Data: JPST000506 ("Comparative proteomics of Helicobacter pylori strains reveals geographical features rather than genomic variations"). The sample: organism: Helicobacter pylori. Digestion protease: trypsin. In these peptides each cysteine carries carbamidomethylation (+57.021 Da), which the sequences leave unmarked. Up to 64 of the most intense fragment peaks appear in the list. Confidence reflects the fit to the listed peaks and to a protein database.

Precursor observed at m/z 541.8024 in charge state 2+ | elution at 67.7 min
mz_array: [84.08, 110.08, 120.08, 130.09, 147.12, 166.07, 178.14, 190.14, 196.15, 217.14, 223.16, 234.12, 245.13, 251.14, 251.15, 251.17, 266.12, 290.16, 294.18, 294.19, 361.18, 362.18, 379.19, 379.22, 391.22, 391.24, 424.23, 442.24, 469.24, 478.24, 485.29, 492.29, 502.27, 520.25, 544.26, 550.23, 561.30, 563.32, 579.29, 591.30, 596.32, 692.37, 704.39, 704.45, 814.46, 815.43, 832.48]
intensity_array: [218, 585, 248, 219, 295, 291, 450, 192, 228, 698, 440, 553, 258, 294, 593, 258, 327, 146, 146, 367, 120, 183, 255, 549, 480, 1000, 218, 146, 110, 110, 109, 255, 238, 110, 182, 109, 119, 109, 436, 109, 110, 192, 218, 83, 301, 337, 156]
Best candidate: LHQIAEPFK
How sure: 99%
Alternative assignments: n/a
Elemental formula: C51H79N13O13; Theoretical neutral mass: 1081.5920 Da; Intensity explained: 33%; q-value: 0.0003; Order taken from the database: L1-H2, F8-K9
Matched peaks: {"immonium F": 120.08, "a_2": 223.16, "b_2": 251.15, "y_2": 294.18, "b_3-NH3": 362.18, "y_3": 391.24, "b_4": 492.29, "y_4-H2O": 502.27, "b_5": 563.32, "y_5": 591.30, "b_6": 692.37, "y_6": 704.39, "y_7-H2O": 814.46, "y_7-NH3": 815.43}